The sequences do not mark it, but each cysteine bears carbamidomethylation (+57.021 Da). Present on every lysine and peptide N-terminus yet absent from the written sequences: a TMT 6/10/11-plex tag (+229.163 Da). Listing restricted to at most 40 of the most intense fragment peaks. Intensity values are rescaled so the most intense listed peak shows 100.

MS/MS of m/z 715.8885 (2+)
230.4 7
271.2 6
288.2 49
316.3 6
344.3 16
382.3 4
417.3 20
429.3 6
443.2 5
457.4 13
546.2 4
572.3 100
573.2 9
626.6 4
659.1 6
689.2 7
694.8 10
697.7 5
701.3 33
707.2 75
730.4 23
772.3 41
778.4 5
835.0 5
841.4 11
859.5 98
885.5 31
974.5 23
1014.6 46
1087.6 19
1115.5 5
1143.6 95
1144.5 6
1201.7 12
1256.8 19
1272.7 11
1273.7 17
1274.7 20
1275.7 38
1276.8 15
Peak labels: {"y2 +LR": 288.2, "y3 +E": 417.3, "y4 +E": 546.2, "y6 +AL": 730.4, "y7 +E": 859.5, "y8 +D": 974.5, "y9 +L": 1087.6, "b1 +N": 344.3, "b2 +L": 457.4, "b3 +D": 572.3, "b4 +E": 701.3, "b5 +A": 772.3, "b6 +L": 885.5, "b7 +E": 1014.6, "b8 +E": 1143.6, "b9 +L": 1256.8, "y2-17": 271.2, "y7-18": 841.4, "a1": 316.3, "a2": 429.3, "a8": 1115.5, "parent-18^2": 707.2, "b3 M+1": 573.2, "b8 M+1": 1144.5}
Candidate peptides:
* NLDEALEELR, 99%
PTMs: only the fixed ones | Monoisotopic mass: 1429.7616 Da | Error: +0.6 ppm | Intensity explained: 81% | Cleavages seen: 9 of 9 | Protein match: Dynein heavy chain 1 (PAPYR_1981, A0ABQ8UXC6) | Position in protein: 2676-2685 | Protein's organism: Paratrimastix pyriformis

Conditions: Material from Paratrimastix pyriformis was analysed. Protease: trypsin. Instrument = Orbitrap Fusion; fragmentation = CID. The fragment scans are low resolution (about ±0.5 m/z).